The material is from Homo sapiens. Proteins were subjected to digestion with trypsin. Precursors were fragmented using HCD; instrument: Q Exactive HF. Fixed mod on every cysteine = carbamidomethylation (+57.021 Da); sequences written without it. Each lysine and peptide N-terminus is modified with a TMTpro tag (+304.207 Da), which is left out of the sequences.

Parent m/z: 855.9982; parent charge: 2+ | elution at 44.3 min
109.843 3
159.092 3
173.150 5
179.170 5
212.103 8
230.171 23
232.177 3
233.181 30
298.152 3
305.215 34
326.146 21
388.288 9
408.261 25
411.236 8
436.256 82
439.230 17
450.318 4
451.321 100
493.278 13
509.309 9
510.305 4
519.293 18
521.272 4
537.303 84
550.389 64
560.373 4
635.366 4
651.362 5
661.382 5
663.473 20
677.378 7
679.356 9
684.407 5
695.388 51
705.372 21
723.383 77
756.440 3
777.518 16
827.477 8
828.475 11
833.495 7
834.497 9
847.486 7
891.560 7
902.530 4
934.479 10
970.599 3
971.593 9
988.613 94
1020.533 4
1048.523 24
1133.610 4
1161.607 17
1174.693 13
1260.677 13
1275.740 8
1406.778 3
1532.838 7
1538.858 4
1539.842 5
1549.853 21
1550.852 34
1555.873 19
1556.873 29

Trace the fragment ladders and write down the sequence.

For precursor m/z 855.9982 and charge 2+: neutral mass 1709.982 Da.

Beginning at water plus a proton (19.018), read the y ions from the C-terminus:
y1 451.321: +432.303 = K(+304.21)
y2 550.389: +99.068 = V
y3 663.473: +113.084 = L/I
y4 777.518: +114.045 = N
y5 891.560: +114.042 = N
y6 988.613: +97.053 = P
y7 1174.693: +186.080 = W
y8 1275.740: +101.047 = T
Last y ion to MH+: 435.25 = M with the terminal +304.21

From the N-terminus, the b series, with one proton (1.007) as its origin:
b1 436.256: +435.249 = M with the terminal +304.21
b2 537.303: +101.047 = T
b3 723.383: +186.080 = W
b5 934.479: +211.096 = possibly N + P
b6 1048.523: +114.044 = N
b7 1161.607: +113.084 = L/I
b8 1260.677: +99.070 = V
Remaining mass between the last b ion and MH+ - H2O: 432.30 = K(+304.21)

It matches MTWPNNIVK, which is 1709.978 Da by calculation. The mass differences alone cannot distinguish L from I.

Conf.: 0.99
Fragment assignments: 159.092 -> immonium W; 212.103 -> PN internal; 305.215 -> intact tag; 326.146 -> PNN internal; 408.261 -> a1; 436.256 -> b1; 439.230 -> PNNI internal; 451.321 -> y1; 509.309 -> a2; 519.293 -> b2-H2O; 537.303 -> b2; 550.389 -> y2; 663.473 -> y3; 695.388 -> a3; 705.372 -> b3-H2O; 723.383 -> b3; 777.518 -> y4; 847.486 -> p-NH3^2; 891.560 -> y5; 934.479 -> b5; 971.593 -> y6-NH3; 988.613 -> y6; 1020.533 -> a6; 1048.523 -> b6; 1133.610 -> a7; 1161.607 -> b7; 1174.693 -> y7; 1260.677 -> b8; 1275.740 -> y8